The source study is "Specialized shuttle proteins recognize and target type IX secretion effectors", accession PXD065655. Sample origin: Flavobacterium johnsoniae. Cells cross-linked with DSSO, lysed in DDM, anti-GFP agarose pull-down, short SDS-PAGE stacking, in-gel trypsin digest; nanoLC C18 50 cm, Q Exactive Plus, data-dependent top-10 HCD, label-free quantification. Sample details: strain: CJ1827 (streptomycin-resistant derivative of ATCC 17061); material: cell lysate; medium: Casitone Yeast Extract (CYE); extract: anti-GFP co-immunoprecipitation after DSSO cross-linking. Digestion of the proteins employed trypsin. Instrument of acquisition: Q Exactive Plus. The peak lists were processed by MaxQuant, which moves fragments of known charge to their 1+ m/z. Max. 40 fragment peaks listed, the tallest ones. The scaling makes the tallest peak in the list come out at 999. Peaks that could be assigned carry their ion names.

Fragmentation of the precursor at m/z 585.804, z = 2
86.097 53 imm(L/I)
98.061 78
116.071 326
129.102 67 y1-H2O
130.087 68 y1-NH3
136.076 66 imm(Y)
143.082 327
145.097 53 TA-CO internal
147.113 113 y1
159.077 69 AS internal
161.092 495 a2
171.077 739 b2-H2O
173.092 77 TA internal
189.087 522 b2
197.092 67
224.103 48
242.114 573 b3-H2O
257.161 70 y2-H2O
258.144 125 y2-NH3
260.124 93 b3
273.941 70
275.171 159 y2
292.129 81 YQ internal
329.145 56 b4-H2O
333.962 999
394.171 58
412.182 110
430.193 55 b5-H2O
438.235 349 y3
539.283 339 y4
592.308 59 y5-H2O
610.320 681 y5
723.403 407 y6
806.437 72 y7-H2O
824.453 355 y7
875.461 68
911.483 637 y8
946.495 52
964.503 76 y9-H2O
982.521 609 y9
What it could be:
  STASTIATYQK, 99%
Modifications: none; Molecular formula: C50H83N13O19; Monoisotopic mass: 1169.5928 Da; Matched intensity: 76%; Backbone bonds with an ion: 9 of 10; From protein: TonB-dependent Receptor Plug Domain (SAMN05444388_10978, A0A1M5S0F2); Observed mass: 1169.593 Da; Order not shown by the fragments: S1-T2